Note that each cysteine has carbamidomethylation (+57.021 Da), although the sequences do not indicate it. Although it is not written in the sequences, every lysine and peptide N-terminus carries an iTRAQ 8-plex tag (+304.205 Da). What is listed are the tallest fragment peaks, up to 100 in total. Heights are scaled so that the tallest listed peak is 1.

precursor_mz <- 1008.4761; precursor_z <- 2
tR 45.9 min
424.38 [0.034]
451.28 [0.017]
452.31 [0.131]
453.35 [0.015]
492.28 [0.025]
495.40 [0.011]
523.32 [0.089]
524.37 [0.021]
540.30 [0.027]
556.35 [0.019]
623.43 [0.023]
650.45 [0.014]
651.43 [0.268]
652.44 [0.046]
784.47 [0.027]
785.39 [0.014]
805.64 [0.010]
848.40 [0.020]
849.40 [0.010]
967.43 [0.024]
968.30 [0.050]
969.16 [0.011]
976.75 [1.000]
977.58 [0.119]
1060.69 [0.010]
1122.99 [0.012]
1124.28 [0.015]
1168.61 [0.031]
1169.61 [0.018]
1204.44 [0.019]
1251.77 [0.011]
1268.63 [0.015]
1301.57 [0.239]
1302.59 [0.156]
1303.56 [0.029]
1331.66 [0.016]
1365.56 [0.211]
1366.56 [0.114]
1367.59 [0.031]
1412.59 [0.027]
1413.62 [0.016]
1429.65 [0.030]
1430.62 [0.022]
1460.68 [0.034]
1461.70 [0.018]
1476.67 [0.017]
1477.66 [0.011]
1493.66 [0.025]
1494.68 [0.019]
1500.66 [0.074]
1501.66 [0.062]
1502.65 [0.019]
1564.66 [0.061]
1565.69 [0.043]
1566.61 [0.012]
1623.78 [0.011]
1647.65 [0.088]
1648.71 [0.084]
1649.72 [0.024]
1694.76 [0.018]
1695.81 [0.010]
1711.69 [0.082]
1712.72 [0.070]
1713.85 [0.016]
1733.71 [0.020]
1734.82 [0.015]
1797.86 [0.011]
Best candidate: FAQPGSFEYEYAM[Oxidation]R [99%]
Modified residues: oxidation on M13 | Error: -1.2 ppm | Explained intensity: 33% | Cleavages seen: 8 of 13 | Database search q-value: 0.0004 | Stretches of unproven order: P4-E8, M13-R14
Interpreted peaks: 424.38 a1, 452.31 b1, 453.35 b1 isotope, 523.32 b2, 524.37 b2 isotope, 623.43 a3, 651.43 b3, 652.44 b3 isotope, 848.40 y6, 849.40 y6 isotope, 1168.61 b8, 1169.61 b8 isotope, 1331.66 b9, 1365.56 y11, 1366.56 y11 isotope, 1460.68 b10, 1461.70 b10 isotope, 1493.66 y12, 1494.68 y12 isotope, 1564.66 y13, 1565.69 y13 isotope, 1623.78 b11, 1694.76 b12, 1695.81 b12 isotope

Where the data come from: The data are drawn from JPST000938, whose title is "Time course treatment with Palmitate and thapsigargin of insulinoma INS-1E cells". The material is from Rattus rattus. Experimental condition: material: INS-1E insulinoma cells; strain: INS-1E. The peptides come from proteins digested with trypsin. Fragmentation: CID; instrument: LTQ Orbitrap Velos. MS2 resolution: low (0.5 m/z tolerance).